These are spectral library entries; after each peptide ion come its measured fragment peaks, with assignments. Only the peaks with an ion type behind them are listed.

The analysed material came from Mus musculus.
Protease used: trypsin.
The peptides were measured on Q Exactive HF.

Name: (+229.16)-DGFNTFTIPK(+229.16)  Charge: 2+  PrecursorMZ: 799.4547
120.0811 134 imm. F
230.1703 786 tag ion
345.1970 236 b1
374.2238 47 a2
376.2756 230 y1
402.2183 115 b2
473.3284 999 y2
521.2925 170 a3
549.2872 148 b3
586.4119 42 y3
635.3353 76 a4
663.3302 240 b4
736.3826 129 a5
746.3676 71 b5-H2O
764.3776 222 b5
883.4508 101 a6
893.4350 63 b6-H2O
911.4465 198 b6
984.4988 74 a7
994.4832 202 b7-H2O
1012.4936 203 b7
1097.5812 45 a8
1107.5668 39 b8-H2O
1125.5776 42 b8
How sure: almost certain

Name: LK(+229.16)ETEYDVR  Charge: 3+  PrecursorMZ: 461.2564
136.0761 131 imm. Y
158.0930 73 y1-NH3
175.1195 301 y1
203.1033 60 int ET-CO
213.0875 56 int ET-H2O
230.1708 759 tag ion
231.0983 46 int ET
257.1614 98 y2-NH3
274.1879 999 y2
389.2149 75 y3
471.3504 198 b2
487.3087 69 int K(+229.16)E
552.2789 79 y4
572.3974 34 a3
600.3941 47 b3
681.3217 78 y5
782.3705 35 y6
How sure: almost certain

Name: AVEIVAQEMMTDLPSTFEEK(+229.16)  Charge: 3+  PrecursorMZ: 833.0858
120.0811 337 imm. F
143.1181 397 a2
167.0817 131 int PS-H2O
171.1129 485 b2
185.0922 119 int PS
200.1031 99 int AQ
229.1184 132 int VE
230.1703 999 tag ion
243.1339 91 int EI
258.1087 92 int QE
300.1554 492 b3
329.1453 124 int AQE
376.2757 699 y1
389.1490 83 int QEM
413.2395 251 b4
487.3078 102 y2-H2O
505.3186 438 y2
616.3504 92 y3-H2O
634.3613 327 y3
781.4299 292 y4
882.4770 122 y5
969.5097 159 y6
1066.5623 256 y7
How sure: almost certain